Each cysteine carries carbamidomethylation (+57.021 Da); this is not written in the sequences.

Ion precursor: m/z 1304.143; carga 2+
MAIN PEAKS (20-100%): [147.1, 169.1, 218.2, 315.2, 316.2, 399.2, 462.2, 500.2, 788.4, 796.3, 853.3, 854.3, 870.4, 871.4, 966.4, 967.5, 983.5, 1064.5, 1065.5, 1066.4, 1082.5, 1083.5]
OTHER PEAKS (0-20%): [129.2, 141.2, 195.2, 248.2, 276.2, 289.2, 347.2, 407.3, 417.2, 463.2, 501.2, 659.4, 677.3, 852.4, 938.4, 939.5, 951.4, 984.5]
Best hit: QFASLEHGIVPVTSDCQYLFPAK (99%)
PTMs: only the fixed ones
Elemental formula: C119H179N29O35S
Explained intensity: 66%
Backbone bonds with an ion: 9 of 22
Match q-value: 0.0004
Protein match: THO complex subunit 5 (THOC5, Q13769)
Protein positions: 492-514
Observed mass: 2606.271 Da
Residues whose order the peaks leave open: Q1-F2, S4-G8, P11-L19
Peak annotations:
- y1, 147.1
- y2, 218.2
- a2, 248.2
- b2, 276.2
- y3, 315.2
- b3, 347.2
- b4-NH3, 417.2
- y4, 462.2
- b6-NH3, 659.4
- b7-NH3, 796.3
- b8-H2O, 852.4
- b8-NH3, 853.3
- b8-NH3 isotope, 854.3
- b8, 870.4
- b8 isotope, 871.4
- b9-NH3 or y17^2, 966.4
- b9, 983.5
- b9 isotope, 984.5
- b10-H2O, 1064.5
- b10-NH3, 1065.5
- b10-NH3 isotope, 1066.4
- b10, 1082.5

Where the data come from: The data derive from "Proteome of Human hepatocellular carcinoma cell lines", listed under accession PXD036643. Organism(s): Homo sapiens. The sample: run type: fraction series; strain: HCCLM3; material: cultured cells; health: hepatocellular carcinoma; medium: DMEM with 10% fetal bovine serum; extract: whole-cell lysate tryptic peptides, high-pH reversed-phase fractionated; fraction: 6. Digest: trypsin. Tandem mass spectra were obtained on Q Exactive HF by means of HCD fragmentation. Fragment masses are of low resolution, good to about 0.5 m/z.